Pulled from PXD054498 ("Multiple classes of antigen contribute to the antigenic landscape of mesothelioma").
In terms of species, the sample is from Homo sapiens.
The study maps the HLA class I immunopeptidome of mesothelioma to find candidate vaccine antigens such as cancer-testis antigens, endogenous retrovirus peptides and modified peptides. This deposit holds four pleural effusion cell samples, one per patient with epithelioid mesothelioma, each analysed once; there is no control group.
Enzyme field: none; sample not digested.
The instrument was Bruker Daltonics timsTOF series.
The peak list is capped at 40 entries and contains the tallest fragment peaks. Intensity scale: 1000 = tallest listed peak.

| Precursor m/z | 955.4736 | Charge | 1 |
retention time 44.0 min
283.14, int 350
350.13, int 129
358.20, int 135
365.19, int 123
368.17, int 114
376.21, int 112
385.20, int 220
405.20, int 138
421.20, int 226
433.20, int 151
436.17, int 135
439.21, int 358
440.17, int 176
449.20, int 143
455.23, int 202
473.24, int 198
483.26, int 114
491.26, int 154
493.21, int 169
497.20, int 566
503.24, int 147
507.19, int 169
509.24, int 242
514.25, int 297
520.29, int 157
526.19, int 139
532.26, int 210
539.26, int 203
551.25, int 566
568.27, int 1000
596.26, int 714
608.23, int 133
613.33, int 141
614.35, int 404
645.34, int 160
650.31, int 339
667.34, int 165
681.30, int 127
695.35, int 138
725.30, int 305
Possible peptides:
* FYEGVVEL (very strong)
Chemical formula: C46H66N8O14
Calculated mass: 954.4698 Da
Precursor error: -3.7 ppm
Backbone bonds with an ion: 5 of 7
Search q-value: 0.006
Taxon: Homo sapiens
Annotation: a5 = 568.27, b5 = 596.26, b4 = 497.20, a2 = 283.14, internal EGVV = 385.20, b3 = 440.17, a6 = 667.34, y6 = 645.34, internal YEGV = 449.20, b6 = 695.35, internal YEG = 350.13